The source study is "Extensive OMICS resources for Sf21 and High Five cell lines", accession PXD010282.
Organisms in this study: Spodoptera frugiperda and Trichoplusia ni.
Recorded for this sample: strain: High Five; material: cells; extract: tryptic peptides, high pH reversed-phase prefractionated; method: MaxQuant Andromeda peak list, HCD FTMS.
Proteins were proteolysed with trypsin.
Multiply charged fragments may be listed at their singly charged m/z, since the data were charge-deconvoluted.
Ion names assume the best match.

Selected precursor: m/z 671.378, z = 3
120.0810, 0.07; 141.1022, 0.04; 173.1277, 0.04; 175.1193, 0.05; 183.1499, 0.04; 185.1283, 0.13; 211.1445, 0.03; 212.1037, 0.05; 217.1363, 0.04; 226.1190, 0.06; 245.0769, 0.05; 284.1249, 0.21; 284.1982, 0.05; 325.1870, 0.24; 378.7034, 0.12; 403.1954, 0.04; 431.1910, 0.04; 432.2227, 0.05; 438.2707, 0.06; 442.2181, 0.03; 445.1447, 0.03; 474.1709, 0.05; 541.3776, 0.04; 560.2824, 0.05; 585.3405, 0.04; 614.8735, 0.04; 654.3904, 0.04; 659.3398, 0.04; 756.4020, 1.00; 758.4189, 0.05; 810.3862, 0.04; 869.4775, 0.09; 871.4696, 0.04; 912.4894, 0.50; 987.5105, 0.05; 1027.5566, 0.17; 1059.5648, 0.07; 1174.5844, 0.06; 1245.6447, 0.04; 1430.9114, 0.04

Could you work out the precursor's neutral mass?
It is 2011.112 Da, since (m/z − 1.00728) × 3 gives that value.

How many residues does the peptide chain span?
It has 20 residues.

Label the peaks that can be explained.
175.12 [y1 +R]; 432.22 [y4 +GEA]; 560.28 [y5 +Q]; 659.34 [y6 +V]; 756.40 [y7 +P]; 378.70 [y7^2]; 869.48 [y8 +L]; 1027.56 [y10 +SA]; 185.13 [b2 +IA]; 284.20 [b3 +V]; 585.34 [b6 +LMG]; 183.15 [internal LP-CO]; 211.14 [internal LP]; 325.19 [internal PVQ]; 438.27 [internal LPVQ]

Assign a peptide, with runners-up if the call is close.
IAVLMGVSTLSALPVQGEAR
Assignment confidence: almost certain, 99%

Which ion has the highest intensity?
m/z: 756.4020 | Ion: y7 | Description: the last 7 residues (PVQGEAR), charge 1+

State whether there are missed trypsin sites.
Missed sites: 0.